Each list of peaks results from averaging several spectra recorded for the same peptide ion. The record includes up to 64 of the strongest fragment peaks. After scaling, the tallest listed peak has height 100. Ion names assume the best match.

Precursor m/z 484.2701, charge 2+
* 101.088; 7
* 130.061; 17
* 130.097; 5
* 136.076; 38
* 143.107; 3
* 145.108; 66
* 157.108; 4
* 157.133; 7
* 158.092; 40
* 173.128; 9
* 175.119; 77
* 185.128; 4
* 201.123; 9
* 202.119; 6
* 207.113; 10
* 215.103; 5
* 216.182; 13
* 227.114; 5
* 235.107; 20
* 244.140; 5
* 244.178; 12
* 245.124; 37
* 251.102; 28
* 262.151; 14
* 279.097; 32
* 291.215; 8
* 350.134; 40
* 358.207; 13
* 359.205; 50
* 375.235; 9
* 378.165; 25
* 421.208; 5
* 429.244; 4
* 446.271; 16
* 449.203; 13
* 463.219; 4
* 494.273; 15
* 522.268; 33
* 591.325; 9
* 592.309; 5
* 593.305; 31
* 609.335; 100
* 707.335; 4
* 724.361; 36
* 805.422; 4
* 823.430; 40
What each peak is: {"175.119": "y1", "262.151": "y2", "375.235": "y3", "446.271": "y4", "609.335": "y5", "724.361": "y6", "244.178": "b1", "359.205": "b2", "522.268": "b3", "593.305": "b4", "157.108": "y1-H2O", "158.092": "y1-NH3", "244.140": "y2-H2O", "245.124": "y2-NH3", "358.207": "y3-NH3", "429.244": "y4-NH3", "591.325": "y5-H2O", "592.309": "y5-NH3", "707.335": "y6-NH3", "216.182": "a1", "494.273": "a3", "157.133": "int AI-CO", "173.128": "int IS-CO", "185.128": "int AI", "201.123": "int IS", "207.113": "int YA-CO", "235.107": "int YA", "251.102": "int DY-CO", "279.097": "int DY", "350.134": "int DYA", "463.219": "int DYAI", "136.076": "imm Y", "145.108": "whole tag"}
Ranking:
  [+144.1021]-VDYAISR [99%]
Formula: C40[13C]3H70N11[15N]O13; Explained intensity: 85%; From protein: Ferredoxin--NADP reductase, leaf isozyme 2, chloroplastic (LFNR2, Q8W493); Position in protein: 284-290; Species: Arabidopsis thaliana; Order not fixed by the main ion series: none

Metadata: This one is from Arabidopsis thaliana. How were the ions fragmented? By HCD.